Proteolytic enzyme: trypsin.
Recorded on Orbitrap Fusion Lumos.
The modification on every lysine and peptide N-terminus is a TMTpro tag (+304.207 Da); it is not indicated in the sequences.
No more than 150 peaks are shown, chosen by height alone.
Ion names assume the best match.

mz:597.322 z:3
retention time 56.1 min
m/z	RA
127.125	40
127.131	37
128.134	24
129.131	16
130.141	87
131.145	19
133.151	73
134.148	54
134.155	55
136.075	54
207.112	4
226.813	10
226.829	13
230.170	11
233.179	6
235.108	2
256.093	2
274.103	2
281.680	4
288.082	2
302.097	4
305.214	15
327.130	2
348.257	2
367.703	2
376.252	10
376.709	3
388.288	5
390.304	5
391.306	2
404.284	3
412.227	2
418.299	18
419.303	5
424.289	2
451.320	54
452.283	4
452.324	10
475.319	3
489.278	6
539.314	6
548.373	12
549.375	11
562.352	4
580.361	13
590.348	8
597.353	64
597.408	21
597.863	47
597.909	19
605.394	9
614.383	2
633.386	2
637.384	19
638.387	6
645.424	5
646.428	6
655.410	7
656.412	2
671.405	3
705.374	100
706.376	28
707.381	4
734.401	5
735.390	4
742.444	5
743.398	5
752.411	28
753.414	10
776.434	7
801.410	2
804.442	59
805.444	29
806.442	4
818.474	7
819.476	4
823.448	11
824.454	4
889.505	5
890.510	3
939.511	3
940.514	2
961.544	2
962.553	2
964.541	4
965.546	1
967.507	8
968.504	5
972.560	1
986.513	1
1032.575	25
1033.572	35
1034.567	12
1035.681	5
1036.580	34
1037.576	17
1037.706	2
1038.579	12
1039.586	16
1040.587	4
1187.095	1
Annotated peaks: 705.374 = b4; 130.141 = reporter; 133.151 = reporter; 804.442 = b5; 134.155 = reporter; 134.148 = reporter; 451.320 = y1; 136.075 = immonium Y; 127.125 = reporter; 127.131 = reporter; 805.444 = b5+i; 752.411 = y4; 706.376 = b4+i; 128.134 = reporter; 131.145 = reporter; 637.384 = y3; 418.299 = b1; 129.131 = reporter; 305.214 = whole tag; 580.361 = y2; 823.448 = y5; 452.324 = y1+i; 753.414 = y4+i; 967.507 = b6; 590.348 = b3; 638.387 = y3+i; 968.504 = b6+i; 419.303 = b1+i; 734.401 = y4-H2O; 390.304 = a1; 806.442 = b5+2i; 281.680 = y2-H2O²⁺; 824.454 = y5+i; 562.352 = a3; 302.097 = int. N(deam)GE; 207.112 = int. YA-CO; 707.381 = b4+2i; 735.390 = y4-NH3; 939.511 = a6; 376.709 = y4²⁺; 475.319 = b2; 235.108 = int. YA; 412.227 = y5²⁺; 940.514 = a6+i; 288.082 = int. GDD; 367.703 = y4-H2O²⁺; 391.306 = a1+i; 986.513 = y6
Ranked matches:
- IGDDVYAN(deam)GEK (almost certain)
Monoisotopic mass: 1788.9391 Da | Intensity explained: 65% | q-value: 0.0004 | Observed mass: 1788.944 Da